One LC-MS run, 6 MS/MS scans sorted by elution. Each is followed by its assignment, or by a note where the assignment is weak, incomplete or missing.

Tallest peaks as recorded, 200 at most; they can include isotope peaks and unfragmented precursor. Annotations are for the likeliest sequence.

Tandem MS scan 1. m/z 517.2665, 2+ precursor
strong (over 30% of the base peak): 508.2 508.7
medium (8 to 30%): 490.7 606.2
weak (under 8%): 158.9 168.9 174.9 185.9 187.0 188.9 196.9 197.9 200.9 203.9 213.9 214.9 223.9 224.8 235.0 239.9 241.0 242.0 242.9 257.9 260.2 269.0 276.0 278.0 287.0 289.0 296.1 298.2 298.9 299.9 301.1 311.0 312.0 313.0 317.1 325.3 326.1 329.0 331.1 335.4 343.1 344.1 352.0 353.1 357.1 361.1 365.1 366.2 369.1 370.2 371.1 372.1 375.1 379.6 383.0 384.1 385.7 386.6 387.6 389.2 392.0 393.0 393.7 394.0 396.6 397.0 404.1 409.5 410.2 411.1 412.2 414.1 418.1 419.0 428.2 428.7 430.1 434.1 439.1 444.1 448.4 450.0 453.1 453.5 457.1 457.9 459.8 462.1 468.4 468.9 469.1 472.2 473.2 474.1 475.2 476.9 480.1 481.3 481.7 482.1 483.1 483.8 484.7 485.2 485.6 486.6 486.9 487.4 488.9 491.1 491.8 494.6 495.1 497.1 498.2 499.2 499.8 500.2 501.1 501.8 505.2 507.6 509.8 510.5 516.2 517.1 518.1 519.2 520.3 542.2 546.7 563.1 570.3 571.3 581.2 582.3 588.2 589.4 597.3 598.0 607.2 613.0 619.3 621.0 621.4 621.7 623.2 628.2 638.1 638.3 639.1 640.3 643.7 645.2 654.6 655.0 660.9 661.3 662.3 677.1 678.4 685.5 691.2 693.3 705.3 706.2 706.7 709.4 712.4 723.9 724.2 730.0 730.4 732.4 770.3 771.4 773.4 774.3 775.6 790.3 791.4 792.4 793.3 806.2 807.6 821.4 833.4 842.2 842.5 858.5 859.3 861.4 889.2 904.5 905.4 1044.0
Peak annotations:
- y1, 174.9
- y4, 418.1
- y6, 606.2
- y7, 705.3
- y8, 792.4
- b4-NH3, 411.1
- b5-NH3, 498.2
- precursor-H2O++, 508.2
- b4-NH3 13C, 412.2
- y4 13C, 419.0
- y6 13C, 607.2
- y7 13C, 706.2
- y8 13C, 793.3
Peptide call: QLSVSTGGER
Conf.: moderate

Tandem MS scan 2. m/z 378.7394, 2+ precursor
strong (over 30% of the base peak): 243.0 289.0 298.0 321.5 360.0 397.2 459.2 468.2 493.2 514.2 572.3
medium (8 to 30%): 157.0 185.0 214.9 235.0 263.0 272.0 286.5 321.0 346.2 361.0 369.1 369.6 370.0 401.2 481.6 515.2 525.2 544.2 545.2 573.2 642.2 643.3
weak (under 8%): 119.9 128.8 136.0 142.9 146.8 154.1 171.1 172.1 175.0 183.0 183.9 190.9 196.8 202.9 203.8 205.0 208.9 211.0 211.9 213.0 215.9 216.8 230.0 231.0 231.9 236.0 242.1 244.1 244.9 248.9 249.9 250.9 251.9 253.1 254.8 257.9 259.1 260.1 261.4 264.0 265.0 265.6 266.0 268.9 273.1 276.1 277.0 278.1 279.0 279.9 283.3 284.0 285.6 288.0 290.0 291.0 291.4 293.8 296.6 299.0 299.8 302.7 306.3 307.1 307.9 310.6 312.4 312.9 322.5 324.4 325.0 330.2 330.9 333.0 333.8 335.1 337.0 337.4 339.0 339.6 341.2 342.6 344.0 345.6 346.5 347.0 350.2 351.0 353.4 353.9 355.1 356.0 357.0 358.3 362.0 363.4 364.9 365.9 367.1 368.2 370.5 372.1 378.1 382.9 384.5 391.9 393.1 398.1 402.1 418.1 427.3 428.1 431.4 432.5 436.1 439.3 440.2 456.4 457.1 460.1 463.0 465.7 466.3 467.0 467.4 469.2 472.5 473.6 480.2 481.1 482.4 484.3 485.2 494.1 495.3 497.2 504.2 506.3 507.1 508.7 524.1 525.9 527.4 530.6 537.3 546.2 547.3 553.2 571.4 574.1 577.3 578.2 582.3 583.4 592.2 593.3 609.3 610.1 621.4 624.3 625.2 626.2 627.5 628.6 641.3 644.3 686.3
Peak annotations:
- y1, 175.0
- y2, 231.9
- y3, 289.0
- y4, 360.0
- y5, 459.2
- y6, 572.3
- y6++, 286.5
- b2, 185.0
- b3, 298.0
- b4, 397.2
- b5, 468.2
- b6, 525.2
- y3-NH3, 272.0
- a2 or y1-H2O, 157.0
- precursor-H2O++, 369.6
- y4 13C, 361.0
- b4 13C, 398.1
- y5 13C, 460.1
- b5 13C, 469.2
- y6 13C, 573.2
Peptide call: ALIVAGGR
Conf.: moderate

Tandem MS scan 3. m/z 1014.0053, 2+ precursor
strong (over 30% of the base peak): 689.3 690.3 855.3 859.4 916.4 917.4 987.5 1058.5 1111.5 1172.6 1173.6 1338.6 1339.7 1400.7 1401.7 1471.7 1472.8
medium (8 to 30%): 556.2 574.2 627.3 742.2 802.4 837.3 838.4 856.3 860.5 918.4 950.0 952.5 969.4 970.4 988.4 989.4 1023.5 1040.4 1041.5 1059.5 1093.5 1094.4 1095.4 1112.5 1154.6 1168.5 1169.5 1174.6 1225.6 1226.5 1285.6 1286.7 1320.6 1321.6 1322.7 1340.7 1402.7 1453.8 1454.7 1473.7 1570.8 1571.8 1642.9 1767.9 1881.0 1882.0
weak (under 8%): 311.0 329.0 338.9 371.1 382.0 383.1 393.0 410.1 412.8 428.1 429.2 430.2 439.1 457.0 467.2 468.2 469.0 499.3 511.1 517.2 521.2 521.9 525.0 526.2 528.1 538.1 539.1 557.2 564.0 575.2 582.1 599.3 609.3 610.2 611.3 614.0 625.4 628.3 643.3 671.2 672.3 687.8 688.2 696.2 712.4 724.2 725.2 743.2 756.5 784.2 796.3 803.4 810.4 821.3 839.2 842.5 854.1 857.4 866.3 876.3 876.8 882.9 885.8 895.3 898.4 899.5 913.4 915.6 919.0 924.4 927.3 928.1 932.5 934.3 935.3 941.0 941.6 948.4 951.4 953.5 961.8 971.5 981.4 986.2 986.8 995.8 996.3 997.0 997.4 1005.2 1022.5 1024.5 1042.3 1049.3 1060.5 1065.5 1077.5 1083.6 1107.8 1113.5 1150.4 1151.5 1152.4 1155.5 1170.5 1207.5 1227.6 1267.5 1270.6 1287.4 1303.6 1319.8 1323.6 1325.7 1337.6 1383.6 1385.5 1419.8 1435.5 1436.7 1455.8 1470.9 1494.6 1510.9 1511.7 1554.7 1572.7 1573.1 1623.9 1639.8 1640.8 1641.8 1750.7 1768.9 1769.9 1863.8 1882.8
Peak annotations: -
Peptide call: unassigned

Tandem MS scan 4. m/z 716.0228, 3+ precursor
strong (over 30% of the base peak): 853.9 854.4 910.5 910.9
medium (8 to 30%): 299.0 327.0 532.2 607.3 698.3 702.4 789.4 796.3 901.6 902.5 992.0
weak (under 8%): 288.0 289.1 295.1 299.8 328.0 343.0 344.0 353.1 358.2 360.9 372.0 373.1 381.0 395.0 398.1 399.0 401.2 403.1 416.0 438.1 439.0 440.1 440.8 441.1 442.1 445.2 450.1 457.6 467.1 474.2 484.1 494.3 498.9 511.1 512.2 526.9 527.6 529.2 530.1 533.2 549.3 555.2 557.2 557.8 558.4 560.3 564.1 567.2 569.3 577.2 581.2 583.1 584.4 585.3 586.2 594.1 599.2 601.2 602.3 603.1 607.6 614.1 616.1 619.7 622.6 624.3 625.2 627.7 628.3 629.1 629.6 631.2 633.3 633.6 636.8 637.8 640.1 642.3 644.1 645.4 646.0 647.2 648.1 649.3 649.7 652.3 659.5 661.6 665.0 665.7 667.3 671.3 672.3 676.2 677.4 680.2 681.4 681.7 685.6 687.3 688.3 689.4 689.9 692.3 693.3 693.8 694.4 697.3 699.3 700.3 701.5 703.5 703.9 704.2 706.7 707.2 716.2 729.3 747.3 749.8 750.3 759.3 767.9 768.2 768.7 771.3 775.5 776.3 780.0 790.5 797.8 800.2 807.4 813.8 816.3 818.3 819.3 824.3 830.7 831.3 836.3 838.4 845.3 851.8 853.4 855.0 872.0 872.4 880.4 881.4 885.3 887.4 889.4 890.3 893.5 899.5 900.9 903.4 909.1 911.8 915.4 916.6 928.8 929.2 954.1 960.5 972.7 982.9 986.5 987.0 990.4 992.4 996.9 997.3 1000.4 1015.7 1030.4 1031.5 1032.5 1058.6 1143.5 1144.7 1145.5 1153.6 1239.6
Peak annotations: -
Peptide call: unidentified

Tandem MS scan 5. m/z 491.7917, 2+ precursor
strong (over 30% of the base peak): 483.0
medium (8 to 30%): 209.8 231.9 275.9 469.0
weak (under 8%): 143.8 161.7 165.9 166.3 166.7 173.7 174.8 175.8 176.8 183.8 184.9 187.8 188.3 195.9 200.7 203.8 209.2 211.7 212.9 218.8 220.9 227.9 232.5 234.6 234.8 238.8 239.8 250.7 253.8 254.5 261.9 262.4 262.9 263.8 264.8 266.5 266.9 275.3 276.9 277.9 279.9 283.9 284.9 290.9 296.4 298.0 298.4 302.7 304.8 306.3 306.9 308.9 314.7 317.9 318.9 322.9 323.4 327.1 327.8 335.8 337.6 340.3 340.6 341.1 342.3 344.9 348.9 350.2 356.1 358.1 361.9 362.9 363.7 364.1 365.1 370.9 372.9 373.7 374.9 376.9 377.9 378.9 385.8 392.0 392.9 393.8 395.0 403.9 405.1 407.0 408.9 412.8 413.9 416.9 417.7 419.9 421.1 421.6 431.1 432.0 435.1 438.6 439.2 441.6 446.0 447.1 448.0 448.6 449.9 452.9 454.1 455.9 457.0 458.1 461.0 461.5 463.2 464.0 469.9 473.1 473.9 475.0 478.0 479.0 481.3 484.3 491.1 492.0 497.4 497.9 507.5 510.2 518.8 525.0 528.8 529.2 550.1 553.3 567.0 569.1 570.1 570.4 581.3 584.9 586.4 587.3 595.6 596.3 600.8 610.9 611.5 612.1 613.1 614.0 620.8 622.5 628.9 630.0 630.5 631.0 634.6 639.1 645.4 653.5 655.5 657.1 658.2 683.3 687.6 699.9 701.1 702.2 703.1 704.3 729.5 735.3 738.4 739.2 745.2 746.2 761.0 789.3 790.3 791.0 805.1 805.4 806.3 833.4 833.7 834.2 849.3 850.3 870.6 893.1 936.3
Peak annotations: -
Peptide call: no reliable match

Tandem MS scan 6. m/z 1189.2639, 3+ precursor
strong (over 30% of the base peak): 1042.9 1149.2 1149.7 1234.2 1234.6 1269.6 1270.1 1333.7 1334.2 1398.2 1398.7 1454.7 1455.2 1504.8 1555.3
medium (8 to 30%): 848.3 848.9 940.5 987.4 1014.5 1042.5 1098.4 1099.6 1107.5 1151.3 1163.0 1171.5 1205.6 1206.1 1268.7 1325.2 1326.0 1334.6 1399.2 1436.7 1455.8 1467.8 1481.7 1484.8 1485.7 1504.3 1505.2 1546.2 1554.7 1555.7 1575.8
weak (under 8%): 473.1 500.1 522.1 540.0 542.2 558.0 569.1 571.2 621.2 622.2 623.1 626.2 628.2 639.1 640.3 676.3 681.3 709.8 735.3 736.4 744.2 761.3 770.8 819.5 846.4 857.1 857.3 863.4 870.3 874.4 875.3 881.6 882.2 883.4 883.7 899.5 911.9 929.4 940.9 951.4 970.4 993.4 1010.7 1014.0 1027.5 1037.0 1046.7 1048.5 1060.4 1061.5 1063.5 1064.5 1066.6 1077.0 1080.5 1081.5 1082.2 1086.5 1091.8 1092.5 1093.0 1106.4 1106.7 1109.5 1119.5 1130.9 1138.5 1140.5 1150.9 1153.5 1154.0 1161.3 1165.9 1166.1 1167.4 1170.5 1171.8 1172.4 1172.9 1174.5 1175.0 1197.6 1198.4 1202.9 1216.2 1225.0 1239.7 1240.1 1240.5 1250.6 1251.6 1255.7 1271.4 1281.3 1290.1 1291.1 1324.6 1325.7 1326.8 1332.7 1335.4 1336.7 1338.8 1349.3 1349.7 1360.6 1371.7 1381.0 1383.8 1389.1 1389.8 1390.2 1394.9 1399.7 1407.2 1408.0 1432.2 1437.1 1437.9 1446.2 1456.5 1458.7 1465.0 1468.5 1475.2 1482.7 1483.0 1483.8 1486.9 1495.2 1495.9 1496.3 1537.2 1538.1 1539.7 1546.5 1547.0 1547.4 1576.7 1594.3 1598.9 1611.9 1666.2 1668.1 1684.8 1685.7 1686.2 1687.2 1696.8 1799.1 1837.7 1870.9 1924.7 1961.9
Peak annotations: -
Peptide call: unidentified

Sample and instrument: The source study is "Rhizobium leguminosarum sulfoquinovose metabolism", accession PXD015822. Sampled organism(s): Rhizobium cf. leguminosarum. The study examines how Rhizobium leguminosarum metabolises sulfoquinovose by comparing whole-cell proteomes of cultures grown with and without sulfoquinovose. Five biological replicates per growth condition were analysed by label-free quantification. The sample: material: whole cell lysate; treatment: sulfoquinovose. For digestion, trypsin was used. Note that the data were acquired on LTQ Orbitrap Elite with CID fragmentation. Fragment tolerance: 0.5 m/z.